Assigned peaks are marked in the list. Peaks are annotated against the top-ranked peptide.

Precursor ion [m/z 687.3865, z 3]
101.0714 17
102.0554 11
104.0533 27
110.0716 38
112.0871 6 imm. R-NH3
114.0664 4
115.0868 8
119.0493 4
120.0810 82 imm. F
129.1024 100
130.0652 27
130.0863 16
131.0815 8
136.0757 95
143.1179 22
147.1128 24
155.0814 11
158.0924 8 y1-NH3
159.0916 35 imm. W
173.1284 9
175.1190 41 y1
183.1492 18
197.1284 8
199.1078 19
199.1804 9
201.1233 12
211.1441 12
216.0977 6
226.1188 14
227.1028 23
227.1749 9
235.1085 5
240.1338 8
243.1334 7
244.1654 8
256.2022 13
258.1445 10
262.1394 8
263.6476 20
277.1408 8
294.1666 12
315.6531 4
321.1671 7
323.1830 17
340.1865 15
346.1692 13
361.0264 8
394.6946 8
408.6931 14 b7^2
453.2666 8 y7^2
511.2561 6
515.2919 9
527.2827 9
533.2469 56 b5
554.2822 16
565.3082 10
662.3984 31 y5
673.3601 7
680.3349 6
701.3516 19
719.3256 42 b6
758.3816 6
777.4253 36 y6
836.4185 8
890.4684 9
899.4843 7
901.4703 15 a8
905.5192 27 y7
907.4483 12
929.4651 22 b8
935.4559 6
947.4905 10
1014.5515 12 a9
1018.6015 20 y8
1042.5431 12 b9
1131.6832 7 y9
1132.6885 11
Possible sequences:
1. GRGFDWPLLIKDFNLLR | 0.99
Modified residues: none | Calculated monoisotopic mass: 2059.1367 Da | Mass error: +0.5 ppm | Matched intensity: 35% | Bonds covered: 9 of 16 | From protein: Beta-glucuronidase (Gusb, P06760) | Neutral mass: 2059.138 Da | Residues the ladder does not order: G1-D5, F13-L16

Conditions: Taxonomy: Rattus norvegicus. Experimental condition: method: nanoLC-MS/MS, data-dependent acquisition, label-free. Cleaved with trypsin.